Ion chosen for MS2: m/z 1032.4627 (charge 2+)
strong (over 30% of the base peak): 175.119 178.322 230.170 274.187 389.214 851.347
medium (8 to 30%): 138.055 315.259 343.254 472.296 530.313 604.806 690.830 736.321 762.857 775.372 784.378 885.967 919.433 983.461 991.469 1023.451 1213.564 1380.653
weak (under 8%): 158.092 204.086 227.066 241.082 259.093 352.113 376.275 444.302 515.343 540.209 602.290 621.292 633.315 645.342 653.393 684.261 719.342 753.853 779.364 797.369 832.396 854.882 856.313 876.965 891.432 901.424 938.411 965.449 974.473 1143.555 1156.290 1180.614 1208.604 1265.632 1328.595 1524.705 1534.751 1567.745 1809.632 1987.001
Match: [TMT6plex]-IEC[Methylthio]DDK[TMT6plex]GDGSC[Trioxidation]DVR
Assignment confidence: 90%
PTMs: a TMT 6/10/11-plex tag on the N-terminus, methylthio (MMTS) blocking on C3, a TMT 6/10/11-plex tag on K6 and trioxidation on C11 | Elemental formula: C74[13C]8H136N20[15N]2O33S3 | Calculated monoisotopic mass: 2062.9011 Da | Precursor error: +4.7 ppm | Matched intensity: 65% | Bonds covered: 13 of 13 | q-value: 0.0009 | Order not fixed by the main ion series: none
Fragment assignments: 175.119 y1; 274.187 y2; 389.214 y3; 540.209 y4; 684.261 y6; 856.313 y8; 1213.564 y9; 1328.595 y10; 343.254 b1; 472.296 b2; 621.292 b3; 736.321 b4; 851.347 b5; 1208.604 b6; 1265.632 b7; 633.315 b7(2+); 1380.653 b8; 690.830 b8(2+); 719.342 b9(2+); 1524.705 b10; 762.857 b10(2+); 158.092 y1-NH3; 753.853 b10-H2O(2+); 315.259 a1; 444.302 a2; 1180.614 a6; 1023.451 p-H2O(2+); 530.313 internal-DK[TMT6plex]G; 645.342 internal-DDK[TMT6plex]G; 230.170 intact tag

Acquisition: Sample organism: Mus musculus. Sample details: strain: C57BL/6J; material: quadriceps muscle; extract: TiO2 phosphopeptide enrichment (acetyl-lysine flow-through); sex: male; mixed groups: young, aged, aged + Corylin, pooled reference. Enzymatic digestion was performed using trypsin. Data were collected on Orbitrap Fusion Lumos.